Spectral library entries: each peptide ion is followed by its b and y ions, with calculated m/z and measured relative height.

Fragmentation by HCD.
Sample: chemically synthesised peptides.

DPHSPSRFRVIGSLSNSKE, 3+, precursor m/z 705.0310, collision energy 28
148.060[89%] "y1"; 276.155[43%] "y2"; 350.146[12%] "b3"; 363.187[19%] "y3"; 477.230[8%] "y4"; 564.262[4%] "y5"; 590.305[7%] "b10(2+)"; 677.346[6%] "y6"
775.415[8%] "b14(2+)"; 818.931[78%] "b15(2+)"; 838.958[21%] "y15(2+)"; 875.953[69%] "b16(2+)"; 882.474[32%] "y16(2+)"; 919.469[100%] "b17(2+)"

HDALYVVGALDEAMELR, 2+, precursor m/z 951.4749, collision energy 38
175.119[52%] "y1"; 253.093[100%] "b2"; 288.203[31%] "y2"; 324.130[87%] "b3"; 437.214[53%] "b4"; 548.286[4%] "y4"; 600.278[35%] "b5"; 619.323[22%] "y5"
699.346[6%] "b6"; 748.366[51%] "y6"; 863.393[6%] "y7"; 976.477[13%] "y8"; 1047.514[11%] "y9"; 1104.535[55%] "y10"; 1203.604[48%] "y11"; 1302.672[37%] "y12"
1465.736[29%] "y13"; 1578.820[6%] "y14"; 1649.857[11%] "y15"

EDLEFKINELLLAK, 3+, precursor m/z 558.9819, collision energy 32
147.113[31%] "y1"; 218.150[51%] "y2"; 245.077[32%] "b2"; 331.234[48%] "y3"; 358.161[8%] "b3"; 444.318[49%] "y4"; 521.337[65%] "y9(2+)"; 557.402[36%] "y5"
594.871[100%] "y10(2+)"; 659.392[40%] "y11(2+)"; 686.445[21%] "y6"; 715.935[31%] "y12(2+)"; 773.448[11%] "y13(2+)"; 800.488[68%] "y7"; 913.572[72%] "y8"; 1041.667[10%] "y9"
1188.735[5%] "y10"

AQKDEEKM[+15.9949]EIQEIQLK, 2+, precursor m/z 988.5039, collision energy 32
147.113[43%] "y1"; 200.103[64%] "b2"; 260.197[60%] "y2"; 328.198[12%] "b3"; 388.255[100%] "y3"; 443.225[58%] "b4"; 501.340[65%] "y4"; 572.267[26%] "b5"
630.382[33%] "y5"; 701.310[38%] "b6"; 738.338[22%] "b12(2+)"; 758.441[44%] "y6"; 794.880[29%] "b13(2+)"; 829.405[38%] "b7"; 858.909[27%] "b14(2+)"; 871.525[25%] "y7"
888.956[44%] "y14(2+)"; 1000.567[25%] "y8"; 1105.483[22%] "b9"; 1147.603[36%] "y9"; 1218.567[21%] "b10"; 1275.698[26%] "y10"; 1404.740[14%] "y11"; 1475.668[14%] "b12"
1588.752[27%] "b13"

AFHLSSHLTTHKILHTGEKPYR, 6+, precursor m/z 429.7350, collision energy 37
175.119[65%] "y1"; 218.121[12%] "y3(2+)"; 219.113[5%] "b2"; 338.182[45%] "y2"; 356.172[13%] "b3"; 375.201[12%] "y6(2+)"; 435.235[100%] "y3"; 469.256[6%] "b4"
494.254[11%] "y8(2+)"; 563.330[29%] "y4"; 671.385[9%] "y11(2+)"; 692.373[11%] "y5"; 749.394[24%] "y6"; 850.442[21%] "y7"; 987.501[8%] "y8"

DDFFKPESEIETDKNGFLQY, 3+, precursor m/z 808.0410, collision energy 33
182.081[84%] "y1"; 231.061[29%] "b2"; 310.140[27%] "y2"; 378.130[100%] "b3"; 525.198[24%] "b4"; 548.235[3%] "b9(2+)"; 653.293[5%] "b5"; 664.330[2%] "y11(2+)"
741.357[4%] "y6"; 750.346[4%] "b6"; 841.383[2%] "b14(2+)"; 879.388[9%] "b7"; 885.415[3%] "y15(2+)"; 926.915[10%] "b16(2+)"; 966.420[6%] "b8"; 984.479[7%] "y8"
1056.992[3%] "b18(2+)"; 1085.526[8%] "y9"; 1095.463[32%] "b9"; 1208.547[10%] "b10"; 1214.569[3%] "y10"; 1337.590[6%] "b11"; 1553.664[2%] "b13"

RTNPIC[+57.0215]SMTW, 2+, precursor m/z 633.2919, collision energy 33
205.097[97%] "y1"; 258.156[2%] "b2"; 291.672[25%] "b5(2+)"; 306.145[100%] "y2"; 371.687[6%] "b6(2+)"; 372.199[40%] "b3"; 415.203[4%] "b7(2+)"; 437.185[1%] "y3"
469.252[6%] "b4"; 531.247[13%] "b9(2+)"; 582.336[59%] "b5"; 684.248[2%] "y5"; 742.366[47%] "b6"; 829.398[79%] "b7"; 894.385[4%] "y7"; 960.439[91%] "b8"
1061.487[73%] "b9"

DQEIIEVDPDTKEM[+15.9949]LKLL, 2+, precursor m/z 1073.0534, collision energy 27
244.093[27%] "b2"; 373.135[100%] "b3"; 373.281[19%] "y3"; 486.219[82%] "b4"; 599.304[35%] "b5"; 633.400[5%] "y5"; 728.346[37%] "b6"; 762.443[5%] "y6"
773.905[5%] "y13(2+)"; 827.415[24%] "b7"; 886.989[12%] "y15(2+)"; 942.441[19%] "b8"; 950.964[8%] "b16(2+)"; 951.511[11%] "y16(2+)"; 991.586[12%] "y8"; 1007.506[43%] "b17(2+)"
1015.540[6%] "y17(2+)"; 1203.665[45%] "y10"; 1318.692[23%] "y11"; 1417.761[8%] "y12"; 1546.803[6%] "y13"